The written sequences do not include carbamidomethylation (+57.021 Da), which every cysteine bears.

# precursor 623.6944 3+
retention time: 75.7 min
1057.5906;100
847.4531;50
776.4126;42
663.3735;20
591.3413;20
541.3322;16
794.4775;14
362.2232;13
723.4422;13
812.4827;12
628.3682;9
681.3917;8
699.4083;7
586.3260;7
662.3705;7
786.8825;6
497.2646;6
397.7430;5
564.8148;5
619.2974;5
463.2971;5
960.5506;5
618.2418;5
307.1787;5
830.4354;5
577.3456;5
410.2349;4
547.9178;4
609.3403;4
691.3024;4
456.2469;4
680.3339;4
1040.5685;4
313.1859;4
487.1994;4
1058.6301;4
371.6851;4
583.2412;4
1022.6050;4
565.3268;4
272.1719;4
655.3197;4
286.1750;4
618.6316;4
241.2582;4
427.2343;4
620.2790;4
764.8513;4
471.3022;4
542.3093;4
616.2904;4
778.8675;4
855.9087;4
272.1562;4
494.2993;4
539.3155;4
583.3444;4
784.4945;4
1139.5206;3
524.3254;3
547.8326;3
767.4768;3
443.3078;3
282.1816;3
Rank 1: IAALTAISAPIANAETLTK
Chance of being right: 90%
Competing matches: nothing close
Modifications: none
Chemical formula: C83H145N21O27
Precursor mass error: -0.3 ppm
Intensity explained: 57%
Cleavages seen: 8 of 18
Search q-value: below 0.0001
Species: Flavobacterium johnsoniae
Neutral mass: 1868.061 Da
Order not fixed by the main ion series: I1-A6, I7-S8, E15-K19
Explained peaks: y5+ at 591.3413 | y6+ +A at 662.3705 | y7+ +N at 776.4126 | y8+ +A at 847.4531 | y9+ +I at 960.5506 | y10+ +P at 1057.5906 | y11++ +A at 564.8148 | b6+ at 541.3322 | b9+ +ISA at 812.4827 | b11+ +PI at 1022.6050 | y8-NH3+ at 830.4354 | y10-NH3+ at 1040.5685 | b8-H2O+ at 723.4422 | b9-H2O+ at 794.4775 | a9+ at 784.4945 | API internal at 282.1816 | ALT internal at 286.1750

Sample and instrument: The sample originates from Flavobacterium johnsoniae. The sample: medium: CYE medium. Protease used: trypsin. MS used: timsTOF Pro.